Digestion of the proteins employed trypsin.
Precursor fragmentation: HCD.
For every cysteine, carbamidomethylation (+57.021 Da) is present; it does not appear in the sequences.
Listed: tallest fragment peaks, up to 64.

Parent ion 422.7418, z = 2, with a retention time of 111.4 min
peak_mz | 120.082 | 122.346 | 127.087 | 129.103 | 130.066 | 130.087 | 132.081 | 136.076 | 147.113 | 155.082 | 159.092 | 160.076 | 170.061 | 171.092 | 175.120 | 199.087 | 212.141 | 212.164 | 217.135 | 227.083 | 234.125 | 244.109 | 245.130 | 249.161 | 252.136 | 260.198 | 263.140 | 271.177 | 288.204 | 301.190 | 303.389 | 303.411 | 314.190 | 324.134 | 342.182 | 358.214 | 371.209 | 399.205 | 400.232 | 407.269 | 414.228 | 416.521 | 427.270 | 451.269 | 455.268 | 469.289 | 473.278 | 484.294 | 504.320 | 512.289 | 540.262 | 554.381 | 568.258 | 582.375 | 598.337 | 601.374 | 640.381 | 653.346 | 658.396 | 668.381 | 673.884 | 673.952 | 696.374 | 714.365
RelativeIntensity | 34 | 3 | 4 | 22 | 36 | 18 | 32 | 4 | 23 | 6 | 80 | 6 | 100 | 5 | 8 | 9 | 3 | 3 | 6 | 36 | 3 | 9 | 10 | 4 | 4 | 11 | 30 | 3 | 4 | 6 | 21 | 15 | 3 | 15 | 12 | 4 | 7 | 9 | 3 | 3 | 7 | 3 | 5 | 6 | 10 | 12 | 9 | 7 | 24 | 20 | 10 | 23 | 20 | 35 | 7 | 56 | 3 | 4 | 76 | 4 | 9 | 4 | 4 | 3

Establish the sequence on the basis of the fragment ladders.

The precursor is at m/z 422.7418, its charge is 2+, and its neutral mass is 843.469 Da.

The y ladder begins at 19.018 (water plus a proton) and is read from the C-terminus:
y1 147.113: +128.095 = K
y2 260.198: +113.085 = L/I
y3 407.269: +147.071 = F
y4 504.320: +97.051 = P
y5 601.374: +97.054 = P
y6 658.396: +57.022 = G
Gap between the last y ion and the whole peptide (MH+): 186.08 = W

Sequence matched: WGPPFLK (theoretical mass 843.464 Da). Telling L from I takes more than these masses.

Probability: 0.99
Interpreted peaks: 147.113 = y1; 260.198 = y2; 407.269 = y3; 504.320 = y4; 601.374 = y5; 301.190 = y5^2; 658.396 = y6; 244.109 = b2; 129.103 = y1-H2O; 130.087 = y1-NH3; 414.228 = precursor-NH3^2; 252.136 = internal GPP; 342.182 = internal PPF; 358.214 = internal PFL; 399.205 = internal GPPF; 455.268 = internal PPFL; 120.082 = imm F; 159.092 = imm W